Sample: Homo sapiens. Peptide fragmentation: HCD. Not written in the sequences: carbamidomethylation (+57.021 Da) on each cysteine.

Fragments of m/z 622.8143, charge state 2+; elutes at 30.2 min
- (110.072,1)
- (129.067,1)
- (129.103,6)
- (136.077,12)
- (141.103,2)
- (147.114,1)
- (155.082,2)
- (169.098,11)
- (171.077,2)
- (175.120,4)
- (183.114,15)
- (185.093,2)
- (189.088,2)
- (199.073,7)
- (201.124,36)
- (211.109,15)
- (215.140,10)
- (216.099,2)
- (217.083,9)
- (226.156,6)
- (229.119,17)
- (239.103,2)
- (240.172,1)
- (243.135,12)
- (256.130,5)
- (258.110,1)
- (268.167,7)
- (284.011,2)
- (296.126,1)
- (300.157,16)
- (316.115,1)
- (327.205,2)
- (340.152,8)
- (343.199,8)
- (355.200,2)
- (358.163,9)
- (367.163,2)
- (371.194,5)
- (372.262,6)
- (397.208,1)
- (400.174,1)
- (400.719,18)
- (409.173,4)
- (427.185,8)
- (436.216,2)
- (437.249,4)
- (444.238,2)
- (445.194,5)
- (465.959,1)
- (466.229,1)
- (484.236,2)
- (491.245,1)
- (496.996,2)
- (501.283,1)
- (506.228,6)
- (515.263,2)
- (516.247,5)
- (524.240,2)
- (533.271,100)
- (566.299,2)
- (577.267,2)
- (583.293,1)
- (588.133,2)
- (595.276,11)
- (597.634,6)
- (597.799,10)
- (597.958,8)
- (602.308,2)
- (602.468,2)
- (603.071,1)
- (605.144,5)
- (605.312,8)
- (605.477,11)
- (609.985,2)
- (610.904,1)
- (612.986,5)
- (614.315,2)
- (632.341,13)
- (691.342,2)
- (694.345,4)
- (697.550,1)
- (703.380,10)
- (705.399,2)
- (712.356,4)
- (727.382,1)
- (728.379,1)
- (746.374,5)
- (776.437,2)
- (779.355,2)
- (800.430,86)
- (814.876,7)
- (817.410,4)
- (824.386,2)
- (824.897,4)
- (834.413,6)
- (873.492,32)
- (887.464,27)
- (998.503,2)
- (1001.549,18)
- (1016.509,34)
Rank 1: EVESPAVPSSSR
Posterior probability: 0.99
PTMs: none | Molecular formula: C51H85N15O21 | Error: +7.7 ppm | Intensity explained: 62% | Cleavages seen: 8 of 11 | Protein: Protein MCM10 homolog (MCM10, Q7L590) | Neutral mass: 1243.614 Da
Assigned peaks: 175.120 (y1), 436.216 (y4), 533.271 (y5), 632.341 (y6), 703.380 (y7), 800.430 (y8), 400.719 (y8++), 887.464 (y9), 444.238 (y9++), 1016.509 (y10), 229.119 (b2), 358.163 (b3), 445.194 (b4), 712.356 (b7), 515.263 (y5-H2O), 516.247 (y5-NH3), 998.503 (y10-H2O), 211.109 (b2-H2O), 340.152 (b3-H2O), 427.185 (b4-H2O), 524.240 (b5-H2O), 595.276 (b6-H2O), 694.345 (b7-H2O), 201.124 (a2), 141.103 (int. PA-CO), 169.098 (int. PA), 185.093 (int. SP), 189.088 (int. ES-CO), 199.073 (int. ES-H2O), 217.083 (int. ES), 256.130 (int. SPA), 268.167 (int. PAV), 355.200 (int. SPAV), 371.194 (int. VPSS)